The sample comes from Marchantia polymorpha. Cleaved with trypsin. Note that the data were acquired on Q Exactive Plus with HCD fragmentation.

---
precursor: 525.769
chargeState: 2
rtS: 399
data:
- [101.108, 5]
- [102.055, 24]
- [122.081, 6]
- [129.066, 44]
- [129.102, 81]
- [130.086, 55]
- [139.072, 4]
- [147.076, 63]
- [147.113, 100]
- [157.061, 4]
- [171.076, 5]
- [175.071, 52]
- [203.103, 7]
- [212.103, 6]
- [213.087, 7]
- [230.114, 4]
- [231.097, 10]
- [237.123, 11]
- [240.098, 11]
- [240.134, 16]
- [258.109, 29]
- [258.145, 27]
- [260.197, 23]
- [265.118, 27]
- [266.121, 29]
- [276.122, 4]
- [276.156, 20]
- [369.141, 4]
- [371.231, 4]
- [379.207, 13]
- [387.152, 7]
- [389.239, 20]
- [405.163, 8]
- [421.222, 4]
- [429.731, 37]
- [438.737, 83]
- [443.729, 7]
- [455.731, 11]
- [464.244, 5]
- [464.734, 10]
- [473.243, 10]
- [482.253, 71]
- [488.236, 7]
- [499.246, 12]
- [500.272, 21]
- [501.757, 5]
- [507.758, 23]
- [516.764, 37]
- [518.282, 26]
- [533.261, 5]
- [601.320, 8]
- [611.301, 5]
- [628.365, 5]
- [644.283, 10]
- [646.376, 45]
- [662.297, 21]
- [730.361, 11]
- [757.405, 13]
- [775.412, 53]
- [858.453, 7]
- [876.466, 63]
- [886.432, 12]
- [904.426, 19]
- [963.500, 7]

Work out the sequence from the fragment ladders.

The 2+ precursor ion, m/z 525.769, has neutral mass 1049.523 Da.

y ions: C-terminus first, starting mass water plus a proton (19.018):
y1 147.113: +128.095 = K
y2 276.156: +129.043 = E
y3 389.239: +113.083 = L/I
y4 518.282: +129.043 = E
y5 646.376: +128.094 = K
y6 775.412: +129.036 = E
y7 876.466: +101.054 = T
y8 963.500: +87.034 = S
Last y -> MH+ (whole peptide): 87.03 = S

Starting from a proton (1.007), the b series reads from the N-terminus:
b2 175.071: +174.064 = perhaps S + S
b3 276.122: +101.051 = T
b4 405.163: +129.041 = E
b5 533.261: +128.098 = K
b6 662.297: +129.036 = E
b8 904.426: +242.129 = possibly E + L/I, or K + N
Last b -> MH+ - H2O (whole peptide): 128.09 = K

Calculated mass 1049.524 Da; matched peptide SSTEKELEK. Caveat: nothing in these steps tells L from I.

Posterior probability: 99%
Marked peaks: y1 at 147.113; y2 at 276.156; y3 at 389.239; y4 at 518.282; y5 at 646.376; y6 at 775.412; y7 at 876.466; y7++ at 438.737; y8 at 963.500; y8++ at 482.253; b2 at 175.071; b3 at 276.122; b4 at 405.163; b5 at 533.261; b6 at 662.297; b8 at 904.426; y1-H2O at 129.102; y1-NH3 at 130.086; y2-H2O at 258.145; y3-H2O at 371.231; y4-H2O at 500.272; y5-H2O at 628.365; y6-H2O at 757.405; y6-H2O++ at 379.207; y7-H2O at 858.453; y7-H2O++ at 429.731; y8-H2O++ at 473.243; b2-H2O at 157.061; b3-H2O at 258.109; b4-H2O at 387.152; b6-H2O at 644.283; a2 at 147.076; parent-H2O++ at 516.764; int. TE-CO at 203.103; int. TE-H2O at 213.087; int. TE at 231.097; int. TEKE at 488.236; K immonium at 101.108; E immonium at 102.055